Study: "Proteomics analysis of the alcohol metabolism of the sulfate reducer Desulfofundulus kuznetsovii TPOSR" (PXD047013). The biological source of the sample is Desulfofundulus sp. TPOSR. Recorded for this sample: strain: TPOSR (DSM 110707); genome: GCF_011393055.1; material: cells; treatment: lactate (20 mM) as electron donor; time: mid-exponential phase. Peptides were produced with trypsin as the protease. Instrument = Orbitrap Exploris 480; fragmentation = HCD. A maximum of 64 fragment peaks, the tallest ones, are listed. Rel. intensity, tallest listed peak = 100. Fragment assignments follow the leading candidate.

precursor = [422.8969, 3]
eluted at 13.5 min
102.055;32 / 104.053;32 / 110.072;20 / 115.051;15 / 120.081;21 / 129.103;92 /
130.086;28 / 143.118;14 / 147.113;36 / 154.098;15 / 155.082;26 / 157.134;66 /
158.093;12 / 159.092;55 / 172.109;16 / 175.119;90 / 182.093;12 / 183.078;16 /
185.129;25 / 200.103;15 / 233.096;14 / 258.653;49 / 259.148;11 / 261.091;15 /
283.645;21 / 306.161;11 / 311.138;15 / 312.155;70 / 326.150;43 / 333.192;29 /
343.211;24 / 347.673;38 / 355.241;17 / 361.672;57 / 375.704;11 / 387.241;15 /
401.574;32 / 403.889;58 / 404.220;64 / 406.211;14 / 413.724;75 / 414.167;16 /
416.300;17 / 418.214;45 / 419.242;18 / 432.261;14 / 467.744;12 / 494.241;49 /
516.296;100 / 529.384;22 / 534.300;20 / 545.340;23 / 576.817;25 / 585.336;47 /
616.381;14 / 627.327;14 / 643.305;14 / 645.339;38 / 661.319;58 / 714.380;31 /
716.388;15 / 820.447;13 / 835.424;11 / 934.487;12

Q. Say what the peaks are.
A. 102.055 -> immonium E, 110.072 -> immonium H, 115.051 -> b2, 129.103 -> y1-H2O, 130.086 -> y1-NH3, 147.113 -> y1, 159.092 -> immonium W, 326.150 -> b7²⁺, 333.192 -> y2, 361.672 -> b8²⁺, 403.889 -> y11³⁺, 404.220 -> y11³⁺ M+1, 418.214 -> b9²⁺, 432.261 -> y3, 467.744 -> b10²⁺, 545.340 -> y4, 576.817 -> y10²⁺, 616.381 -> y5, 835.424 -> b9, 934.487 -> b10

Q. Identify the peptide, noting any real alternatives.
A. GGGGREHALVWK - 0.99